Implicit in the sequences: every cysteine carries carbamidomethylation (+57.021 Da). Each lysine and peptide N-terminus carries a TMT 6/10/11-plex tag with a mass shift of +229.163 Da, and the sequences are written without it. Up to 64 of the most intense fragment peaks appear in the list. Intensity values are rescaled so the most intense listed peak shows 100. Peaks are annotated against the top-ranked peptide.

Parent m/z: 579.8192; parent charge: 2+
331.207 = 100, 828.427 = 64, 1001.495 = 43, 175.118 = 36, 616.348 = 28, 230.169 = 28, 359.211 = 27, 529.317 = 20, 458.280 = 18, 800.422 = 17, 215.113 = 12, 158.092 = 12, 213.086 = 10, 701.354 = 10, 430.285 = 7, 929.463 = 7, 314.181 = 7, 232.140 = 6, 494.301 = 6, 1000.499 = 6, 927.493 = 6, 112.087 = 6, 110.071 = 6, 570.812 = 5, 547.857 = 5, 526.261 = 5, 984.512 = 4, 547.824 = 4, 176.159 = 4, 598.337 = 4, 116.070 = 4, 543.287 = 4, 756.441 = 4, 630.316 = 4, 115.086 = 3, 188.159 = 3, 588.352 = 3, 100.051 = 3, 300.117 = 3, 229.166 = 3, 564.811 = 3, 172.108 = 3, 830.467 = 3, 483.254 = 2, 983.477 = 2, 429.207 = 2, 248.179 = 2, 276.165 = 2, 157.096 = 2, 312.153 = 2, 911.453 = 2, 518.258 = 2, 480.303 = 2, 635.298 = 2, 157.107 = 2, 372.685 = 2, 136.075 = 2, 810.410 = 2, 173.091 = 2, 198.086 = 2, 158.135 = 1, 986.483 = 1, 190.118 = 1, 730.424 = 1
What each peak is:
ion	m/z
y1 +R	175.118
y2 +G	232.140
y3 +V	331.207
y5 +PD	543.287
y6 +S	630.316
y7 +A	701.354
y8 +V	800.422
b1 +E	359.211
b2 +V	458.280
b3 +A	529.317
b4 +S	616.348
b6 +PD	828.427
b7 +V	927.493
b8 +G	984.512
y1-H2O	157.107
y1-NH3	158.092
y2-NH3	215.113
y3-NH3	314.181
y4-NH3	429.207
y5-NH3	526.261
b4-H2O	598.337
b6-H2O	810.410
a2	430.285
a4	588.352
prec-H2O 2+	570.812
internal-VG	157.096
internal-PD	213.086
internal-SPD	300.117
internal-PDV	312.153
imm R-NH3	112.087
tag ion	230.169
Peptide candidates: {"EVASPDVGR": "confident"}
Calculated monoisotopic mass: 1157.6243 Da
Share of listed intensity explained: 77%
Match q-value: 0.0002
Precursor neutral mass: 1157.624 Da

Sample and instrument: The biological material was derived from Nematostella vectensis. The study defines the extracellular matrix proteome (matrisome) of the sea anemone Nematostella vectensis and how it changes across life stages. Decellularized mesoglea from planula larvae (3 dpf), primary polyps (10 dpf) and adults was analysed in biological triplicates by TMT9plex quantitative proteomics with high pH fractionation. Recorded for this sample: material: decellularized mesoglea (extracellular matrix). Peptides were produced with trypsin as the protease. Recorded on Q Exactive.